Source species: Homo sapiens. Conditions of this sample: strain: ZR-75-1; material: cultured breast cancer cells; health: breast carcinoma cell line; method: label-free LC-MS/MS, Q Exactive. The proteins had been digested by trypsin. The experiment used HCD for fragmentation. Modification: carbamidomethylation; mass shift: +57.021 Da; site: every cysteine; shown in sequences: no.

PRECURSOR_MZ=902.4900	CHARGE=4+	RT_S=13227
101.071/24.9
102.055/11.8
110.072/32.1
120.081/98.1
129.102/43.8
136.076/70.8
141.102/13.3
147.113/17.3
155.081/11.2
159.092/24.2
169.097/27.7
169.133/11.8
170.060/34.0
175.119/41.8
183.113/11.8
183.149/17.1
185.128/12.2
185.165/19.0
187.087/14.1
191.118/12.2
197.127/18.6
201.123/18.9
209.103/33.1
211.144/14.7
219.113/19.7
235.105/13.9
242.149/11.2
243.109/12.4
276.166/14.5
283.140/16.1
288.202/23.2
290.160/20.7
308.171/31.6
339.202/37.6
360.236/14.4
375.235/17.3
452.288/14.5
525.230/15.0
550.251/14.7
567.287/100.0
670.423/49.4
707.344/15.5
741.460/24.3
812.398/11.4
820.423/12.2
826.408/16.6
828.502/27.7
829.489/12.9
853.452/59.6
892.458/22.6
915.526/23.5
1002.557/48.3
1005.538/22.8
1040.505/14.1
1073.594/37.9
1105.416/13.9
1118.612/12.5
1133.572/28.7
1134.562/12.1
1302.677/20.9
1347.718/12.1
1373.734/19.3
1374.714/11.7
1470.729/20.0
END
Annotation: 175.119 [y1]; 276.166 [y2]; 375.235 [y3]; 670.423 [y6]; 741.460 [y7]; 915.526 [y9]; 1002.557 [y10]; 1073.594 [y11]; 1373.734 [y14]; 209.103 [b2]; 308.171 [b3]; 707.344 [b7]; 820.423 [b8]; 1133.572 [b12]; 567.287 [b12^2]; 290.160 [b3-H2O]; 826.408 [b17-NH3^2]; 141.102 [AP-CO internal]; 169.097 [AP internal]; 169.133 [VP-CO internal]; 183.113 [SL-H2O internal]; 183.149 [PL-CO internal]; 185.128 [LA internal]; 197.127 [VP internal]; 201.123 [SL internal]; 211.144 [PL internal]; 235.105 [AY internal]; 242.149 [LQ internal]; 243.109 [AGN internal]; 339.202 [PLQ internal]; 452.288 [PLQL internal]; 101.071 [imm(Q)]; 110.072 [imm(H)]; 136.076 [imm(Y)]
ID: HAVPTNSLAGNAYALTSPLQLLATQASSSAPVVVTR with an M+1 precursor [highly likely]
Molecular formula: C158H261N45O51 | Calculated mass: 3604.9213 Da | Intensity explained: 58% | Cleavages seen: 14 of 35